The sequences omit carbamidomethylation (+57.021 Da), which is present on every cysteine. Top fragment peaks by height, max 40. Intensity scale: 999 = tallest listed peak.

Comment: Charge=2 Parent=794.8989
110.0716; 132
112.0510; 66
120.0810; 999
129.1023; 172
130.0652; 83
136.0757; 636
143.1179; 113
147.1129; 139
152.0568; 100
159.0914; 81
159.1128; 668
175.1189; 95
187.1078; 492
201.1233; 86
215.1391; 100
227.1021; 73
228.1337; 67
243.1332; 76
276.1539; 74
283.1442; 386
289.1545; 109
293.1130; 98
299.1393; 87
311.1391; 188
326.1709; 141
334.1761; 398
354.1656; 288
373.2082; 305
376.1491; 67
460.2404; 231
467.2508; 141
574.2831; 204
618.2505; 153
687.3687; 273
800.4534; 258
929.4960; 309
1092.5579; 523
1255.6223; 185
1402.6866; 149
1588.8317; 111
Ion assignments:
- imm. F, 120.08
- a2, 159.11
- imm. Y, 136.08
- y9, 1092.56
- b2, 187.11
- b3, 334.18
- int FY-28, 283.14
- y8, 929.50
- y3, 373.21
- y6, 687.37
- y7, 800.45
- y4, 460.24
- y5, 574.28
- int FY, 311.14
- y10, 1255.62
- y1-18, 129.10
- y11, 1402.69
- y1, 147.11
- int EI-28, 215.14
- int YE, 293.11
- int EI, 243.13
- y2, 276.15
- int PE, 227.10
- int LN, 228.13
Candidate: SVFYYEILNSPEK (prob. 99%)
PTMs: none
Chemical formula: C75H109N15O23
Backbone bonds with an ion: 11 of 12
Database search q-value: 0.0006
Residues the ladder does not order: S1-V2

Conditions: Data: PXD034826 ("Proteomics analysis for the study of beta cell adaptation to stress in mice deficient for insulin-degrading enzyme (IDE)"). The material is from Mus musculus. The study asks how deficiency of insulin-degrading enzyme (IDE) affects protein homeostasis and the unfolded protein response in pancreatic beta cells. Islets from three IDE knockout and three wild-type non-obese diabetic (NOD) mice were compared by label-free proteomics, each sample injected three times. The peptides come from proteins digested with trypsin. Instrument used: timsTOF. The software merged each recognised isotope cluster into one peak at charge 1.